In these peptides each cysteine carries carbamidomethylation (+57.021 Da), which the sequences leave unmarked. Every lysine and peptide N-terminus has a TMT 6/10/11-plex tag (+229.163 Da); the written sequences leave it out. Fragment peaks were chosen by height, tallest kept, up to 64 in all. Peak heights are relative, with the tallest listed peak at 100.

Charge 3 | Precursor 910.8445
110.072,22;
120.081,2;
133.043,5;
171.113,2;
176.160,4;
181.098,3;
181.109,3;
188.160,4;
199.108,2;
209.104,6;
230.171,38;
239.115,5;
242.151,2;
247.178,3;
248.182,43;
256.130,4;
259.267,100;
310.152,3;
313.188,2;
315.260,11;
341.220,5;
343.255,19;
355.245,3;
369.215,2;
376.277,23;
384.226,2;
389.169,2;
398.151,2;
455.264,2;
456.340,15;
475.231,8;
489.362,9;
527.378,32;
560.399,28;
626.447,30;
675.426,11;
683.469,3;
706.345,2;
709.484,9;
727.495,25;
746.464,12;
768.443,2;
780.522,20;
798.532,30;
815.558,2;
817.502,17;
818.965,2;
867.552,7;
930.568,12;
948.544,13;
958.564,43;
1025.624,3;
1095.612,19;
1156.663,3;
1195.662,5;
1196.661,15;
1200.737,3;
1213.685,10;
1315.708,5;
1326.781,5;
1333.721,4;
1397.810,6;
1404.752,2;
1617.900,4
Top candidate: ILAVTACPTGIAHTFMAADALK (confidence 0.99)
Formula: C117[13C]8H206N28[15N]2O33S2; Mass error: +3.8 ppm; Matched intensity: 72%; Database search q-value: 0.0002; Protein match: PTS system fructose-specific EIIABC component (fruA, P71012); Protein positions: 172-193; Species: Bacillus subtilis; Measured neutral mass: 2729.512 Da; Order taken from the database: P8-T9
Peak annotations: 958.564: b7, 230.171: intact tag, 527.378: b3, 626.447: b4, 798.532: b6, 560.399: y3, 727.495: b5, 376.277: y1, 110.072: imm(H), 780.522: b6-H2O, 343.255: b1, 1095.612: y8, 817.502: y6, 456.340: b2, 1196.661: y9, 948.544: y7, 746.464: y5, 930.568: a7, 675.426: y4, 315.260: a1, 1213.685: b10, 489.362: y2, 709.484: b5-H2O, 209.104: internal AH, 1397.810: b12, 1315.708: y10-H2O, 133.043: imm(C(cam)), 239.115: internal HT, 1326.781: b11, 1333.721: y10, 1617.900: b14-H2O, 256.130: internal PTG, 181.098: internal PT-H2O, 1156.663: b9, 310.152: internal AHT, 181.109: internal AH-CO, 1404.752: y11, 120.081: imm(F), 369.215: internal PTGI, 171.113: internal AV, 199.108: internal PT, 242.151: internal GIA

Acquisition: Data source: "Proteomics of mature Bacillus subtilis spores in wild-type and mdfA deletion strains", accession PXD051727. Material from Bacillus subtilis PY79 was analysed. Conditions of this sample: strain: PY79; material: mature spores; extract: high pH reversed-phase peptide fraction; fraction: 8. Proteolytic enzyme: trypsin. Spectra from Orbitrap Fusion.